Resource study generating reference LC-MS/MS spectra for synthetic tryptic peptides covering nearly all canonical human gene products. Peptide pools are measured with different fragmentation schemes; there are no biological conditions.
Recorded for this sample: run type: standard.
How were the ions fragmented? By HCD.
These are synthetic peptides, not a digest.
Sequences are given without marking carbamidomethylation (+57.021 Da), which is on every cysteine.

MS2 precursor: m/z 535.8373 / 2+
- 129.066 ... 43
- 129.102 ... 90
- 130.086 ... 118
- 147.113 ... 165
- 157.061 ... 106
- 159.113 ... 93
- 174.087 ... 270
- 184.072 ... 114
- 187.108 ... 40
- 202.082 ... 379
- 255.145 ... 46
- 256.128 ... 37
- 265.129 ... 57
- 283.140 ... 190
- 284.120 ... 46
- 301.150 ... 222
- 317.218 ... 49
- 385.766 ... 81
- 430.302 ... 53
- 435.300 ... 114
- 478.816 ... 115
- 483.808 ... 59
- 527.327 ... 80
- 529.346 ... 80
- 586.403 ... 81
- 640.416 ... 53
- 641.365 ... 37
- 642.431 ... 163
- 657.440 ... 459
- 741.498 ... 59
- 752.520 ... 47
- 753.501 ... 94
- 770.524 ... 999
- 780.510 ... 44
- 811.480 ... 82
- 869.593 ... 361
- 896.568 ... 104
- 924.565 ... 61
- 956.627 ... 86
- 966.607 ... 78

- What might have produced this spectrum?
  NSVLARLGLK - almost certain

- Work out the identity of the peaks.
  147.113 = y1 +K | 317.218 = y3 +GL | 430.302 = y4 +L | 586.403 = y5 +R | 657.440 = y6 +A | 770.524 = y7 +L | 385.766 = y7²⁺ | 869.593 = y8 +V | 435.300 = y8²⁺ | 956.627 = y9 +S | 478.816 = y9²⁺ | 202.082 = b2 +NS | 301.150 = b3 +V | 811.480 = b8 | 924.565 = b9 +L | 129.102 = y1-H2O | 130.086 = y1-NH3 | 640.416 = y6-NH3 | 753.501 = y7-NH3 | 184.072 = b2-H2O | 283.140 = b3-H2O | 174.087 = a2 | 896.568 = a9 | 527.327 = p-NH3²⁺ | 159.113 = int. SV-CO | 187.108 = int. SV

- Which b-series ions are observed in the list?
  b2, b3, b8 and b9.

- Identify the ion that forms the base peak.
  The ion y7 gives the peak at m/z 770.524; it corresponds to the last 7 residues (LARLGLK), charge 1+.

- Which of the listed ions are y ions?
  y1, y3, y4, y5, y6, y7, y8 and y9.

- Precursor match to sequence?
  Using the theoretical m/z of 535.8377, one obtains an error of -0.7 ppm.